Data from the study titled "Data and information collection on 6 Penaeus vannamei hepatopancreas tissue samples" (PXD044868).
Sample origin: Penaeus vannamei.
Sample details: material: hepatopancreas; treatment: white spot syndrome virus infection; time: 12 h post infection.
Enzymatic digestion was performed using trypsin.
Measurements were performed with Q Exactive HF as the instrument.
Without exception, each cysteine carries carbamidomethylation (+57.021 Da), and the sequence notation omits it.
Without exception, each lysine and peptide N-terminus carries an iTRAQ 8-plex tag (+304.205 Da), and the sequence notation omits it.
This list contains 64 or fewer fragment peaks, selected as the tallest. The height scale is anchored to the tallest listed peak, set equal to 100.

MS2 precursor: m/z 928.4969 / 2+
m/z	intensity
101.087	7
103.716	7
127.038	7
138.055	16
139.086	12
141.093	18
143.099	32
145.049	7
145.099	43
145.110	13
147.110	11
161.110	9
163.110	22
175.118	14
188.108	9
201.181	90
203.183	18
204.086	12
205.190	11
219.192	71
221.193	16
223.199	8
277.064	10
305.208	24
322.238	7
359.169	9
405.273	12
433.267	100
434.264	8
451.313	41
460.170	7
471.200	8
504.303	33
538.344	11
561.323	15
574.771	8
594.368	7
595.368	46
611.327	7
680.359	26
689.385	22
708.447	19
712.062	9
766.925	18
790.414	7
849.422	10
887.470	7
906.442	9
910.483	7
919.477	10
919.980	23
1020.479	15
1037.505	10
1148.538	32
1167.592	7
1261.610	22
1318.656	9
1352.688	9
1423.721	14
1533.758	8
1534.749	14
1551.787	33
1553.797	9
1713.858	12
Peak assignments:
y_1: 451.313
y_2: 538.344
y_3: 595.368
y_4: 708.447
y_8: 1167.592
y_10: 1352.688
y_11: 1423.721
b_1: 433.267
b_2: 504.303
b_3: 561.323
b_4: 689.385
b_5: 849.422
b_6: 906.442
b_7: 1020.479
b_8: 1148.538
b_9: 1261.610
b_10: 1318.656
a_1: 405.273
precursor-H2O++: 919.477
precursor-NH3++: 919.980
tag ion: 305.208
Peptide candidates: {"QAGQCGNQIGSK": "99%"}
Theoretical neutral mass: 1854.9832 Da
Mass error: -2.1 ppm
Explained intensity: 41%
Backbone bonds with an ion: 11 of 11
Source protein: Tubulin beta chain (tub, A0A3S5HJG4)
Position in protein: 8-19
Organism: Penaeus vannamei
Specificity: one end was not made by the enzyme
Order not shown by the fragments: none